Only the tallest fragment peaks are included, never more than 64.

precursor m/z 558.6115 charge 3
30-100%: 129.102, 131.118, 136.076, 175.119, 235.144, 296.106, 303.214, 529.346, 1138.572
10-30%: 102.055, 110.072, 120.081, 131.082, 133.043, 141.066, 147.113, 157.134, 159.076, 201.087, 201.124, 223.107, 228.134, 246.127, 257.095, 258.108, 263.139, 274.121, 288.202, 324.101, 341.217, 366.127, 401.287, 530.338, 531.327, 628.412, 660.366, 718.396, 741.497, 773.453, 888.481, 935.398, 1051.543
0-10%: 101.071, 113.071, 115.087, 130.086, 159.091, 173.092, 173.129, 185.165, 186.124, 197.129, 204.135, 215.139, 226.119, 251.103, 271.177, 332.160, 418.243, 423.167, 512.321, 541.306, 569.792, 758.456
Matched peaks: y1 at 175.119, y2 at 303.214, y3 at 418.243, y4 at 531.327, y5 at 660.366, y6 at 773.453, y7 at 888.481, y8 at 1051.543, y9 at 1138.572, y9++ at 569.792, b2 at 274.121, a2 at 246.127, internal SYD at 366.127, internal C(cam)YV at 423.167, Imm-E at 102.055, Imm-C(cam) at 133.043, Imm-Y at 136.076
Ranking: {"LC(cam)YVSYDLELDKR": 0.99}
Modifications: carbamidomethylation on C2
Molecular formula: C74H116N18O24S
Calculated mass: 1672.8131 Da
Mass error: -0.2 ppm
Backbone bonds with an ion: 10 of 12
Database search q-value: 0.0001
Protein: Actin-6 (arp2, Q1K5W6)
Measured neutral mass: 1672.813 Da

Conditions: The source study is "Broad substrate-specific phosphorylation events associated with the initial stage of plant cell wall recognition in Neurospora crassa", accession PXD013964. Species: Neurospora crassa. Enzymatic digestion was performed using trypsin. Recorded on Q Exactive.